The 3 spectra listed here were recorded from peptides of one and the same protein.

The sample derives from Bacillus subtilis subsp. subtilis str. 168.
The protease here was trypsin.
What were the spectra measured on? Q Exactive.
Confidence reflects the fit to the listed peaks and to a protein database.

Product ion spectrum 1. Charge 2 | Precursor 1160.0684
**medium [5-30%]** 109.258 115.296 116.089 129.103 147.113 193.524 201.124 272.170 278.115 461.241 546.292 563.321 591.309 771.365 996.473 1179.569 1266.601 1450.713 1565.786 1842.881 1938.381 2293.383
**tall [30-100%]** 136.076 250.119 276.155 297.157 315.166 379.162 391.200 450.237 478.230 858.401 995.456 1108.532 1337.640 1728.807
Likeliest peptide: VTNYIYDLASALHSFYNAEK, confident, 99%
Ion assignments:
  129.103 y(1)-H2O
  136.076 imm(Y)
  147.113 y(1)
  201.124 b(2)
  250.119 int(NY-CO)
  276.155 y(2)
  278.115 int(NY)
  297.157 b(3)-H2O
  315.166 b(3)
  379.162 int(TNY)
  450.237 a(4)
  461.241 y(4)
  478.230 b(4)
  563.321 a(5)
  591.309 b(5)
  771.365 y(6)
  858.401 y(7)
  995.456 y(8)
  1108.532 y(9)
  1179.569 y(10)
  1266.601 y(11)
  1337.640 y(12)
  1450.713 y(13)
  1565.786 y(14)
  1728.807 y(15)

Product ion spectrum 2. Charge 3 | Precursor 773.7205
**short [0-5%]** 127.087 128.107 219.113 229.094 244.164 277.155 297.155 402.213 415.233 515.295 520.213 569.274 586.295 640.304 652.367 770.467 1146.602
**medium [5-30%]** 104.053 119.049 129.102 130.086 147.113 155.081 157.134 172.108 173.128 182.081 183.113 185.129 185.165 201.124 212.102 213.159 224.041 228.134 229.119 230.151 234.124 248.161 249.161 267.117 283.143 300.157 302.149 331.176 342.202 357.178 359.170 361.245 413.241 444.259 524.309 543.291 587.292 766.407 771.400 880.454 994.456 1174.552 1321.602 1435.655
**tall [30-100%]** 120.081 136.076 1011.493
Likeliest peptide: LDIAGPGFINFYMNNQYLTK, confident, 99%
Ion assignments:
  104.053 imm(M)
  120.081 imm(F)
  127.087 int(GP-CO)
  129.102 y(1)-H2O
  130.086 y(1)-NH3
  136.076 imm(Y)
  147.113 y(1)
  155.081 int(GP)
  157.134 int(IA-CO)
  185.129 int(IA)
  201.124 a(2)
  212.102 int(GPG)
  228.134 int(IN)
  229.094 int(NN)
  229.119 b(2)
  230.151 y(2)-H2O
  248.161 y(2)
  249.161 int(YL-CO)
  277.155 int(YL)
  300.157 int(DIA)
  302.149 int(PGF)
  342.202 b(3)
  357.178 int(DIAG)
  359.170 int(GPGF)
  361.245 y(3)
  413.241 b(4)
  415.233 int(PGFI)
  520.213 int(NNQY)
  524.309 y(4)
  652.367 y(5)
  766.407 y(6)
  771.400 b(8)
  880.454 y(7)
  1011.493 y(8)
  1174.552 y(9)
  1435.655 y(11)

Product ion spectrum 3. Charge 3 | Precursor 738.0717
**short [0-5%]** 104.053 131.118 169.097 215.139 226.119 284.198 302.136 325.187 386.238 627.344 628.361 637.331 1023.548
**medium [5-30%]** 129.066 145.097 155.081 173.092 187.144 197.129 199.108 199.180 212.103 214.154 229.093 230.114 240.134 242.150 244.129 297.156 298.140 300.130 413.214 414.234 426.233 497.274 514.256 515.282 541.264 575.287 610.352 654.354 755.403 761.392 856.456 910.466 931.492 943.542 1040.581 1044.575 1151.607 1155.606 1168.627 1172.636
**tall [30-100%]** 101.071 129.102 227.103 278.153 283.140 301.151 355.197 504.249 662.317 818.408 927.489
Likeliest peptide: ATQITLNNALQLIGVSAPEKM, confident, 99%
Ion assignments:
  101.071 imm(Q)
  104.053 imm(M)
  145.097 a(2)
  155.081 b(2)-H2O
  169.097 int(AP)
  173.092 b(2)
  187.144 int(IT-CO)
  197.129 int(IT-H2O)
  199.108 int(PE-CO)
  212.103 int(TQ-H2O)
  214.154 int(QI-CO)
  215.139 int(IT)
  226.119 int(GVS-H2O)
  227.103 int(PE)
  229.093 int(NN)
  230.114 int(TQ)
  242.150 int(QI)
  244.129 int(GVS)
  278.153 y(2)
  283.140 b(3)-H2O
  284.198 int(LIG)
  298.140 int(APE)
  300.130 int(NNA)
  301.151 b(3)
  355.197 int(PEK)
  386.238 a(4)
  413.214 int(LNNA)
  414.234 b(4)
  426.233 int(APEK)
  497.274 b(5)-H2O
  504.249 y(4)
  515.282 b(5)
  575.287 y(5)
  610.352 b(6)-H2O
  628.361 b(6)
  662.317 y(6)
  761.392 y(7)
  818.408 y(8)
  856.456 b(8)
  910.466 b(9)-NH3
  927.489 b(9)
  931.492 y(9)
  1023.548 b(10)-NH3
  1040.581 b(10)
  1044.575 y(10)
  1151.607 b(11)-NH3
  1155.606 y(11)-NH3
  1168.627 b(11)
  1172.636 y(11)

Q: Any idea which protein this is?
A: Arginine--tRNA ligase (argS, P46906).

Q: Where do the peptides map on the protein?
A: LDIAGPGFINFYMNNQYLTK (83-102), VTNYIYDLASALHSFYNAEK (498-517), ATQITLNNALQLIGVSAPEKM (536-556).

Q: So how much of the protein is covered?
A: They cover 61 of 556 residues (11%).